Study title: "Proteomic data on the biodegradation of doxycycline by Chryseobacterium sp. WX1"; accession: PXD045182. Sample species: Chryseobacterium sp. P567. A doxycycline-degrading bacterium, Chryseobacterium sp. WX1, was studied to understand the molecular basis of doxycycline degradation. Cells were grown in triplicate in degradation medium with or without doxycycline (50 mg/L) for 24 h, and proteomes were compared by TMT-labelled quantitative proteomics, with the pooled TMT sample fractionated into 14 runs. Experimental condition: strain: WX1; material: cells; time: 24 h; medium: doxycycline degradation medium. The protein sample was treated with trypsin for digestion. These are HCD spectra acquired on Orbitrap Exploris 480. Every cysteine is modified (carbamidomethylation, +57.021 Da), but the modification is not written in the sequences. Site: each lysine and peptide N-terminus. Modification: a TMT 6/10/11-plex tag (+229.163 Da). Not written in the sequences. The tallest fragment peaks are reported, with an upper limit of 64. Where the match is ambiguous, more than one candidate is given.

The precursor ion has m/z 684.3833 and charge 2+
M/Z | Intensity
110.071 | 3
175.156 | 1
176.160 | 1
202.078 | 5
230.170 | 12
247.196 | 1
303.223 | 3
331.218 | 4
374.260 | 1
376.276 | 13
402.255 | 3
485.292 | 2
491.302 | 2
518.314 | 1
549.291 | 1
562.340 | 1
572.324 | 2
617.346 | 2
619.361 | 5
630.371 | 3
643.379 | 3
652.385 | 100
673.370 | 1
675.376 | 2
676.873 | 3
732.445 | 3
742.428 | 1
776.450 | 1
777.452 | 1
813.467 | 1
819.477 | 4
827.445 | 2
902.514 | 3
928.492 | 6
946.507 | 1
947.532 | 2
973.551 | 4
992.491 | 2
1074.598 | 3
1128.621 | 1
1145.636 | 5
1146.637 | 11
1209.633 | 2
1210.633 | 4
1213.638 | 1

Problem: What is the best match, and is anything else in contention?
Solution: {"TAM(+15.99)SLGADK": 0.99}

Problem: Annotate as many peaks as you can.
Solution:
ion	m/z
intact tag	230.170
a1	303.223
b1	331.218
a2	374.260
y1	376.276
b2	402.255
b3-CH4SO	485.292
y2	491.302
b3	549.291
y3	562.340
b4-CH4SO	572.324
y4	619.361
p-CH4SO^2	652.385
p-H2O^2	675.376
y5	732.445
b6-CH4SO	742.428
b7-CH4SO	813.467
y6	819.477
y7-CH4SO	902.514
b8-CH4SO	928.492
y8-CH4SO	973.551
b8	992.491

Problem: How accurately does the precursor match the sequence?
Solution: The mass error is -0.8 ppm, as the calculated m/z is 684.3839.